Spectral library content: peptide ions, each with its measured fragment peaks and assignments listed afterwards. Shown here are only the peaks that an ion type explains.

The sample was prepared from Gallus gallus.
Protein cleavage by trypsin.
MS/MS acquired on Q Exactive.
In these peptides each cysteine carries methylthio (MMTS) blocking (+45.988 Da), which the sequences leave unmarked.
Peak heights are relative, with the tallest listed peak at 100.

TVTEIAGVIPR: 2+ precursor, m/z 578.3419
(173.128 100) = a2
(175.119 26) = y1
(185.130 16) = internal IA
(201.122 60) = b2
(255.146 15) = y2-NH3
(541.347 37) = y5
(612.379 67) = y6
(725.469 36) = y7
(854.505 23) = y8
(955.556 73) = y9
Estimated confidence: confident

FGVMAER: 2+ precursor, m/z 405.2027
(102.055 5) = imm(E)
(104.053 5) = imm(M)
(120.081 100) = imm(F)
(175.119 41) = y1
(177.102 12) = a2
(205.097 12) = b2
(375.199 10) = y3
(506.239 21) = b5
(605.309 8) = y5
(662.326 26) = y6
Estimated confidence: confident